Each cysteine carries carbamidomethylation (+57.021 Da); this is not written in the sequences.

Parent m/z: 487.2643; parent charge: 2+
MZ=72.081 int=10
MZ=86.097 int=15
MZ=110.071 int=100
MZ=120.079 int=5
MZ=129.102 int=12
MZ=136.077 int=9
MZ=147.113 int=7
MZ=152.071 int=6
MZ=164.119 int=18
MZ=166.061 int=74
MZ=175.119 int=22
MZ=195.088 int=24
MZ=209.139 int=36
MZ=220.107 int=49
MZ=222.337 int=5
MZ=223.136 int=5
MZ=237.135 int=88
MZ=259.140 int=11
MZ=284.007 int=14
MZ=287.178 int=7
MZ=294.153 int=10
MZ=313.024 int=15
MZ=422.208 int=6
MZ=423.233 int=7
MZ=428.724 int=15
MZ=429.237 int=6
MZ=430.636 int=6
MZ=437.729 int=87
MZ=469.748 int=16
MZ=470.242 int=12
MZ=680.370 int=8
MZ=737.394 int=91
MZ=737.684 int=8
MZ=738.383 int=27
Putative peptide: VHGSGLFTR
Certainty: 99%
Chemical formula: C43H68N14O12
Theoretical neutral mass: 972.5141 Da
Precursor error: -0.1 ppm
Intensity explained: 64%
Backbone bonds with an ion: 5 of 8
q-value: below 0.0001
Precursor neutral mass: 972.514 Da
Order not fixed by the main ion series: S4-L6, F7-T8
Identified fragments:
MZ=72.081 int=10 ann=imm(V)
MZ=86.097 int=15 ann=imm(L/I)
MZ=110.071 int=100 ann=imm(H)
MZ=120.079 int=5 ann=imm(F)
MZ=129.102 int=12 ann=n/a
MZ=136.077 int=9 ann=n/a
MZ=147.113 int=7 ann=n/a
MZ=152.071 int=6 ann=n/a
MZ=164.119 int=18 ann=n/a
MZ=166.061 int=74 ann=n/a
MZ=175.119 int=22 ann=y1
MZ=195.088 int=24 ann=int(HG)
MZ=209.139 int=36 ann=a2
MZ=220.107 int=49 ann=n/a
MZ=222.337 int=5 ann=n/a
MZ=223.136 int=5 ann=n/a
MZ=237.135 int=88 ann=b2
MZ=259.140 int=11 ann=y2-NH3
MZ=284.007 int=14 ann=n/a
MZ=287.178 int=7 ann=n/a
MZ=294.153 int=10 ann=b3
MZ=313.024 int=15 ann=n/a
MZ=422.208 int=6 ann=n/a
MZ=423.233 int=7 ann=y3
MZ=428.724 int=15 ann=y8-H2O 2+
MZ=429.237 int=6 ann=n/a
MZ=430.636 int=6 ann=n/a
MZ=437.729 int=87 ann=y8 2+
MZ=469.748 int=16 ann=n/a
MZ=470.242 int=12 ann=n/a
MZ=680.370 int=8 ann=y6
MZ=737.394 int=91 ann=y7
MZ=737.684 int=8 ann=n/a
MZ=738.383 int=27 ann=n/a

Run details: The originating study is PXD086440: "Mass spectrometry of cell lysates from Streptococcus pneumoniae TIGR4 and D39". Species in the dataset: Streptococcus pneumoniae TIGR4 and Streptococcus pneumoniae D39. Proteins were proteolysed with trypsin. Acquisition instrument: Q Exactive HF.